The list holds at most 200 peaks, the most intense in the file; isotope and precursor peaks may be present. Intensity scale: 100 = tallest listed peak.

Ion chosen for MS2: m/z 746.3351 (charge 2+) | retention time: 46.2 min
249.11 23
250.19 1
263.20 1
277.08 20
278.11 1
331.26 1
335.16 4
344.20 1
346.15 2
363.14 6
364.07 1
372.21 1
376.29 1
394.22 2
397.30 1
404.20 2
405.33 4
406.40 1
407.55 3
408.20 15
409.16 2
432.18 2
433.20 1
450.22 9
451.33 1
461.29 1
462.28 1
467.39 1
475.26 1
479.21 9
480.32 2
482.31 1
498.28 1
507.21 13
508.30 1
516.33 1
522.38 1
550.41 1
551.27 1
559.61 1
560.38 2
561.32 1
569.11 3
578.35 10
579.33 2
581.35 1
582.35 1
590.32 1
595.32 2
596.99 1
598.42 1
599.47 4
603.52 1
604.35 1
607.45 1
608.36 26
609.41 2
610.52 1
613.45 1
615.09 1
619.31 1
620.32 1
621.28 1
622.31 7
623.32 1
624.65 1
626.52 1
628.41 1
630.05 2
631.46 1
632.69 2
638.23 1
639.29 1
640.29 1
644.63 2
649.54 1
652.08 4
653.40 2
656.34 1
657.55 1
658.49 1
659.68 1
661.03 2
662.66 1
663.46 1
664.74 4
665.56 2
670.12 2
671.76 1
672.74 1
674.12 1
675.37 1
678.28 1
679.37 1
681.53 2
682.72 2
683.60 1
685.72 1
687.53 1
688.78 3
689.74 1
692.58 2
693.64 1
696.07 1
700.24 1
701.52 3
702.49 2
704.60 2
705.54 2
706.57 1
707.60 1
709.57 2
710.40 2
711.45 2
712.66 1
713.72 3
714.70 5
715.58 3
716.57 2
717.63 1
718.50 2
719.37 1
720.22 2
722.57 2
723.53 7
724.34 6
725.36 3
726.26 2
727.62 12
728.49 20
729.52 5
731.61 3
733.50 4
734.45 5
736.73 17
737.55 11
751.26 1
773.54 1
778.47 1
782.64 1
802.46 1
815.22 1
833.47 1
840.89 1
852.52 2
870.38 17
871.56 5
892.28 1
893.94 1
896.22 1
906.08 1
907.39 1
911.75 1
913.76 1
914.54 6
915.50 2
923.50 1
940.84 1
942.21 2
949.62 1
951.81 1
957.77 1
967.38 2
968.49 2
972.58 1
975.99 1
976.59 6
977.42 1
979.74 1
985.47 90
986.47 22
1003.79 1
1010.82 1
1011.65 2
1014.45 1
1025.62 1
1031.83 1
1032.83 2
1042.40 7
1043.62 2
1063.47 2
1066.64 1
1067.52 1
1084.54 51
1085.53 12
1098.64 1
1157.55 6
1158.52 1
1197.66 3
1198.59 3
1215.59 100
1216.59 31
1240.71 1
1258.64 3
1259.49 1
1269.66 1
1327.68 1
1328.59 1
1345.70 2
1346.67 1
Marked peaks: y3 +TSK = 335.16, y4 +D = 450.22, y5 +Q = 578.35, y7 +EY = 870.38, y8 +D = 985.47, y9 +V = 1084.54, y10 +M = 1215.59, y10^2 = 608.36, b2 +YI = 277.08, b3 +M = 408.20, b4 +V = 507.21, b5 +D = 622.31, b7 +EY = 914.54, b8 +Q = 1042.40, b9 +D = 1157.55, b10 +T = 1258.64, y10-H2O = 1197.66, y10-NH3 = 1198.59, a2 = 249.11, a4 = 479.21, b3+i = 409.16, y4+i = 451.33, b4+i = 508.30, y5+i = 579.33, b5+i = 623.32, y7+i = 871.56, b7+i = 915.50, y8+i = 986.47, y9+i = 1085.53, b9+i = 1158.52, y10+i = 1216.59, b10+i = 1259.49
Best match: YIMVDEYQDTSK
Confidence in the match: very strong, 99%
Elemental formula: C65H98N14O24S
Calculated monoisotopic mass: 1490.6599 Da
Precursor error: -2.9 ppm
Explained intensity: 60%
Bond coverage: 8 of 11
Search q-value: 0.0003
From protein: ATP-dependent DNA helicase PcrA (pcrA, Q18D66)
Precursor neutral mass: 1490.656 Da
Stretches of unproven order: Y1-I2, E6-Y7, S11-K12

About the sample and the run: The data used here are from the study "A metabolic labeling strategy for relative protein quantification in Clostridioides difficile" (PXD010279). Source organism: Clostridioides difficile 630. Sample details: strain: 630Δerm; material: cells; extract: cytosolic protein fraction; medium: brain heart infusion (BHI) complex medium; time: late exponential phase; internal standard: 15N-labelled cells grown on 15N-CDCM. Peptides were generated by digestion with trypsin. MS instrument: LTQ Orbitrap Velos | fragmentation: CID. Fragment tolerance: 0.5 m/z.